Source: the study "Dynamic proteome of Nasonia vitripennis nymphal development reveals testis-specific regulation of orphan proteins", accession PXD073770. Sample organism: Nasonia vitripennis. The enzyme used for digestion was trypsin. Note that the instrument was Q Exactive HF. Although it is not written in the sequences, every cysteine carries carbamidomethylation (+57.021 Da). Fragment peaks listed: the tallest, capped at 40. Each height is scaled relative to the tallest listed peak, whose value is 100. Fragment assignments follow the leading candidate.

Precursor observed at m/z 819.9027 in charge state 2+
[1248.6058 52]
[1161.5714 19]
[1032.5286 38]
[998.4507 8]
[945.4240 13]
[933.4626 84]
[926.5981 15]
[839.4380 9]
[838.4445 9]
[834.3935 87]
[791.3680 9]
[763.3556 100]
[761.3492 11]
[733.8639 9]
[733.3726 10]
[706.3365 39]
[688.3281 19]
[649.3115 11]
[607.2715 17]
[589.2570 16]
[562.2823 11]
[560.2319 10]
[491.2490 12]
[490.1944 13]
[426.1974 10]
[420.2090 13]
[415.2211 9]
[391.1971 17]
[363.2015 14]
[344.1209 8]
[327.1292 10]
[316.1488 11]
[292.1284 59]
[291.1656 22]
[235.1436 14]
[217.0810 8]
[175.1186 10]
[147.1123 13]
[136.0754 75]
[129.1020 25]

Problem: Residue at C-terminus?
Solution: That is lysine (K).

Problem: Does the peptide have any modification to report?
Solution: No.

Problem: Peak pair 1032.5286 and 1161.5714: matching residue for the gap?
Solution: gap=129.0428; residue=glutamate (E); residue mass=129.0426

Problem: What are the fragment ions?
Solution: 147.1123 -> y1, 291.1656 -> y3, 420.2090 -> y4, 491.2490 -> y5, 562.2823 -> y6, 649.3115 -> y7, 763.3556 -> y9, 834.3935 -> y10, 1032.5286 -> y12, 1161.5714 -> y13, 1248.6058 -> y14, 292.1284 -> b3, 391.1971 -> b4, 607.2715 -> b6, 706.3365 -> b7, 933.4626 -> b10, 129.1020 -> y1-H2O, 589.2570 -> b6-H2O, 688.3281 -> b7-H2O, 363.2015 -> a4, 217.0810 -> internal SE, 316.1488 -> internal VSE, 415.2211 -> internal VSEV, 136.0754 -> immonium Y

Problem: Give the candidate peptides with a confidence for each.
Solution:
1. GAYVSEVVAGGSAAESGK: 0.99

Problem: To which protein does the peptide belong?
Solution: Multiple PDZ domain protein (A0A7M7QCN3), residues 2491 to 2508 (not unique: other genes encoding it, 6).

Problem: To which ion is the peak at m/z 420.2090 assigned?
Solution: That peak, m/z 420.2090, is y4: the last 4 residues (ESGK), charge 1+.